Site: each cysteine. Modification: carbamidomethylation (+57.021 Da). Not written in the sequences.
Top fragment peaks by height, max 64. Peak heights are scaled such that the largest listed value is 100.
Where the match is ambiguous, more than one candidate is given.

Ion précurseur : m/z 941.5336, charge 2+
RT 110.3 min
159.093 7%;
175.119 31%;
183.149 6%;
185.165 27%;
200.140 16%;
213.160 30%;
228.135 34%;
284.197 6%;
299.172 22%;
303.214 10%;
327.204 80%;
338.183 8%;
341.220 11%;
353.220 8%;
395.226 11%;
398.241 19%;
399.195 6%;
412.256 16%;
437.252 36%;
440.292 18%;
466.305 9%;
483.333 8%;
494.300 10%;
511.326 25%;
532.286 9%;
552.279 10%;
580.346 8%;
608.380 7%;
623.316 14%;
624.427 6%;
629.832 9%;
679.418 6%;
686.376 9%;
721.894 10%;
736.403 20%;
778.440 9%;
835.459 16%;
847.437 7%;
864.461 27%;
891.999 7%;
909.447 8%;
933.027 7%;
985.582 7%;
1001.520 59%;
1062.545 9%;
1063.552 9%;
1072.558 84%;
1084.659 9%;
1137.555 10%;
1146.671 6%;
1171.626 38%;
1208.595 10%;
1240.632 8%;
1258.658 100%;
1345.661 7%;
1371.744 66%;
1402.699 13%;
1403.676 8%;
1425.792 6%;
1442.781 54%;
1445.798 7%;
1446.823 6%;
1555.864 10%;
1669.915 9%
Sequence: VLNLALSVAHQLADVYR
Posterior probability: 99%
Mods: none | Intensity explained: 80% | Bond coverage: 16 of 16 | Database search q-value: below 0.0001 | Order not fixed by the main ion series: none
Peak identities: 175.119 is y1, 185.165 is a2, 200.140 is int LN-28, 213.160 is b2, 228.135 is int LN, 299.172 is int NLA, 327.204 is b3, 338.183 is y2, 341.220 is int LNL, 412.256 is int LNLA, 437.252 is y3, 440.292 is b4, 483.333 is a5, 494.300 is b5-17, 511.326 is b5, 552.279 is y4, 623.316 is y5, 629.832 is y11(2+), 686.376 is y12(2+), 721.894 is y13(2+), 736.403 is y6, 778.440 is y14(2+), 835.459 is y15(2+), 847.437 is y7-17, 864.461 is y7, 891.999 is y16(2+), 933.027 is precursor-17(2+), 1001.520 is y8, 1072.558 is y9, 1146.671 is b11, 1171.626 is y10, 1258.658 is y11, 1371.744 is y12, 1442.781 is y13, 1555.864 is y14, 1669.915 is y15

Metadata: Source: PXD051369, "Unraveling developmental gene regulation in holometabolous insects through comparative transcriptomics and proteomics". Taxon: Bombyx mori. Conditions of this sample: material: whole animal; time: pupa, day 3 post-pupation; stage: pupa. Enzyme used for proteolysis: trypsin. Which instrument and fragmentation? Orbitrap Exploris 480 and HCD.